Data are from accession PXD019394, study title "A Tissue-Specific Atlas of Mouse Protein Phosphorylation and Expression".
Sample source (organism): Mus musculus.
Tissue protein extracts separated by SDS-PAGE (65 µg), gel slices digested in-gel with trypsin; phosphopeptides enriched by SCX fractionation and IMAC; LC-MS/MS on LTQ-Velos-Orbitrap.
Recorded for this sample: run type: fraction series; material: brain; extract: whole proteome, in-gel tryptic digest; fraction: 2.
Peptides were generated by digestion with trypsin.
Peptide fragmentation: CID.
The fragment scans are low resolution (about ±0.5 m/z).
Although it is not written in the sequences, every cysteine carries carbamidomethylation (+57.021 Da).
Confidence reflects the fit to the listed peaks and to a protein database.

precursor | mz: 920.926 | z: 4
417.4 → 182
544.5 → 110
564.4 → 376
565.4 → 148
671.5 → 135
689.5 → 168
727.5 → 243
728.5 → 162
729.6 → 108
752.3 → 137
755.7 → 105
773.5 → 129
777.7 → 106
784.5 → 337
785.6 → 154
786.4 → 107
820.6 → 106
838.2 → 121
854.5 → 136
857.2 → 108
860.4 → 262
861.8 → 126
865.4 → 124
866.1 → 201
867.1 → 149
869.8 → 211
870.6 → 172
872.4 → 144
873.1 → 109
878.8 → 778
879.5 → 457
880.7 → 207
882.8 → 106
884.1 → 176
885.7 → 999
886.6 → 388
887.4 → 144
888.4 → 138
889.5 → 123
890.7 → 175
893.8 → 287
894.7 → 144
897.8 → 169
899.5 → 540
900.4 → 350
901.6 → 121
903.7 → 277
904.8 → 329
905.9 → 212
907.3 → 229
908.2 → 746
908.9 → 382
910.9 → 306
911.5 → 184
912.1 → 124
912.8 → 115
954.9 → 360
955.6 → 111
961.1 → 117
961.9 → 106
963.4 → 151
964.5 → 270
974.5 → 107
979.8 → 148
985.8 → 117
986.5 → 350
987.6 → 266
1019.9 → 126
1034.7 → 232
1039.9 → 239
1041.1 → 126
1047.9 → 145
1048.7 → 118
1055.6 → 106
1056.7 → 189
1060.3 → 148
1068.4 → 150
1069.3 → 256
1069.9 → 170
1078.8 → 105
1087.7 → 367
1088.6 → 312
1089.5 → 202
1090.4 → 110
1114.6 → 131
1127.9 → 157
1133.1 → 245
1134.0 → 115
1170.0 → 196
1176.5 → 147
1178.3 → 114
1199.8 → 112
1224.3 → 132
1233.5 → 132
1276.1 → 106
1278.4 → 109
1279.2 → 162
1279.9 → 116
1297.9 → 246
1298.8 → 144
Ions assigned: 417.4: y3 +LER, 564.4: y4 +F, 727.5: y5 +Y, 784.5: y6 +G, 899.5: y7 +N[+0.9840], 986.5: y8 +S, 1087.7: y9 +T, 963.4: y17(2+), 1056.7: y18(2+) +W, 689.5: b6, 878.8: b14(2+), 1297.9: b22(2+), 565.4: y4+i, 900.4: y7+i, 987.6: y8+i, 1088.6: y9+i
Likeliest peptide: RPYTGNPQYTYNNWSPPVQSNETSN[+0.9840]GYFLER
Probability: 95%
Modifications: deamidation on N25
Molecular formula: C164H230N44O54
Monoisotopic mass: 3679.6604 Da
Explained intensity: 24%
From protein: Ubiquitin carboxyl-terminal hydrolase 9X (Usp9x, P70398)
Position in protein: 2429-2459
Species: Mus musculus
Residues whose order the peaks leave open: R1-N6, P7-N13, S15-E22, L29-R31